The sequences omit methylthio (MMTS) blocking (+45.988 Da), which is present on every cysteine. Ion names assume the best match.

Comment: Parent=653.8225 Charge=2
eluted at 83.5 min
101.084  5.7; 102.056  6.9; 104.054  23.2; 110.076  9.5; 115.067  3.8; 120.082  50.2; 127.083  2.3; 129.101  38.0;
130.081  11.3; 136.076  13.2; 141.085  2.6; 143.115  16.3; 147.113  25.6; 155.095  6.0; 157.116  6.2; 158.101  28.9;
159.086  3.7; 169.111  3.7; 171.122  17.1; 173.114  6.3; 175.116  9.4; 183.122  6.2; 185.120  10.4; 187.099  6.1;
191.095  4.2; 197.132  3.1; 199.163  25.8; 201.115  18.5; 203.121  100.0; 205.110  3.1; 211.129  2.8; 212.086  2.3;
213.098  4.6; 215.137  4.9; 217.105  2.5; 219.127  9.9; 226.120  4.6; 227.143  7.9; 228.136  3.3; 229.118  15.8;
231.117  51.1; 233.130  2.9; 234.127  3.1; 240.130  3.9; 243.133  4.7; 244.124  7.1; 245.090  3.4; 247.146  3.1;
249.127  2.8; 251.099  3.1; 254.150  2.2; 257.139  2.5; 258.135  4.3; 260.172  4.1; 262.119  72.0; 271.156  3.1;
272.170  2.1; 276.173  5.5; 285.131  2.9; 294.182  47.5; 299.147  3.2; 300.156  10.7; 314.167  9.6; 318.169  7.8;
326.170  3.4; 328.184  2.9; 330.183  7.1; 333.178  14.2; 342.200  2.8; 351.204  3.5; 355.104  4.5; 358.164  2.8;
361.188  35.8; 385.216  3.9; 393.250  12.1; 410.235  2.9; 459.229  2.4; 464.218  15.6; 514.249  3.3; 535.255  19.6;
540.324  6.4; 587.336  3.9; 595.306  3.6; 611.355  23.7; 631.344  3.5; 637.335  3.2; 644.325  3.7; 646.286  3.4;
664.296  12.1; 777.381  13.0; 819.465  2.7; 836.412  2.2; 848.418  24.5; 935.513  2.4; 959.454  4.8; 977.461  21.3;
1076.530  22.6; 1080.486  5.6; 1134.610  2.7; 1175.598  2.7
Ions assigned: y1 +K = 147.113, y3 +GE = 333.178, y4 +M = 464.218, y5 +A = 535.255, y6 +E = 664.296, y7 +L = 777.381, y8 +A = 848.418, y9 +E = 977.461, y10 +V = 1076.530, y11 +V = 1175.598, b2 +MV = 231.117, b3 +V = 330.183, b4 +E = 459.229, y1-H2O = 129.101, y6-H2O = 646.286, y9-H2O = 959.454, a2 = 203.121, internal-VEA = 300.156, internal-VVE = 328.184, imm. E = 102.056, imm. M = 104.054
Sequence: MVVEALEAMGEK
Confidence: confident
Modifications: none
Calculated monoisotopic mass: 1305.6309 Da
Matched intensity: 39%
Cleavages seen: 10 of 11
Protein match: glycine--tRNA ligase (KY290_019018, A0ABQ7VFV0)
Residues the ladder does not order: G10-E11

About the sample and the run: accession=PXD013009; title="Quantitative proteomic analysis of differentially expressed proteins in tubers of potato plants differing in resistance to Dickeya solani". Organism: Solanum tuberosum. Conditions of this sample: material: tuber tissue. Protease: trypsin. Note that the instrument was Q Exactive.